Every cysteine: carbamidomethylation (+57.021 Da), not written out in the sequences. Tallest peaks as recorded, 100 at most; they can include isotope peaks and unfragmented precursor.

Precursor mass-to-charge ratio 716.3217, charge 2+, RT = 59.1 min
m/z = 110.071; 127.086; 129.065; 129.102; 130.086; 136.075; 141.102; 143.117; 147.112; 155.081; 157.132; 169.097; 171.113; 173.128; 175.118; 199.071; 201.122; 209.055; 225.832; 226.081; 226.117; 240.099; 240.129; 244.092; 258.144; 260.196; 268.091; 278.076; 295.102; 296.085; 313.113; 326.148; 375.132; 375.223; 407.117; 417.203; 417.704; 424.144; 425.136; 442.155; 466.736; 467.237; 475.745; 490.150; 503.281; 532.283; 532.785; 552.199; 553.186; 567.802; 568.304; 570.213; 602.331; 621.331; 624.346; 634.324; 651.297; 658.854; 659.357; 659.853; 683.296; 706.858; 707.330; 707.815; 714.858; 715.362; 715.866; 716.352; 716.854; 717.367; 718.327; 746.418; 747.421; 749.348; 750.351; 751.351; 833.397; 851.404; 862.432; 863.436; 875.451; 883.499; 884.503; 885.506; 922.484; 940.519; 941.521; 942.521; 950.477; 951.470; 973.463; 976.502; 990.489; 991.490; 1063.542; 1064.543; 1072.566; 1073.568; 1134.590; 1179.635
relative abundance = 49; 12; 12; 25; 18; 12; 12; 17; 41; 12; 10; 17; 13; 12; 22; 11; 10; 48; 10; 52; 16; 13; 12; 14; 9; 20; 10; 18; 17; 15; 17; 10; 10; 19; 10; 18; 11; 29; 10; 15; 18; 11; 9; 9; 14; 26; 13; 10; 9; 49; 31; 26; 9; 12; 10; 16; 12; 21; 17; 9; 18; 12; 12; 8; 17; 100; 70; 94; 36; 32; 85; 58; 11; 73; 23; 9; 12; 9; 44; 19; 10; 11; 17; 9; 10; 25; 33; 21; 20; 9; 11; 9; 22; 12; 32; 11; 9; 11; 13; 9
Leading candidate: (-17.03)-QNSEQIDMQDIK, near certain
Modified residues: cyclisation to pyroglutamate on the N-terminus; Precursor error: -4.1 ppm; Intensity explained: 31%; Bonds covered: 10 of 11; Taxon: Homo sapiens; Measured neutral mass: 1430.629 Da; Residues the ladder does not order: Q1-N2
Ion assignments: 147.112 [y1] | 260.196 [y2] | 375.223 [y3] | 503.281 [y4] | 634.324 [y5] | 749.348 [y6] | 862.432 [y7] | 990.489 [y8] | 226.081 [b2] | 313.113 [b3] | 442.155 [b4] | 570.213 [b5] | 683.296 [b6] | 129.102 [y1-H2O] | 130.086 [y1-NH3] | 973.463 [y8-NH3] | 209.055 [b2-NH3] | 295.102 [b3-H2O] | 296.085 [b3-NH3] | 424.144 [b4-H2O] | 552.199 [b5-H2O] | 553.186 [b5-NH3] | 707.815 [prec-NH3^2] | 375.132 [int DMQ] | 750.351 [y6 M+1] | 751.351 [y6 M+2] | 863.436 [y7 M+1] | 991.490 [y8 M+1]

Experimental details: This one is from Homo sapiens. Sample conditions: strain: Expi293F; material: purified recombinant PBAF complex bound to acetylated nucleosome; treatment: DSS cross-linking with ADP-BeF3. Proteolysis was carried out with trypsin. Recorded with HCD fragmentation (instrument: Q Exactive).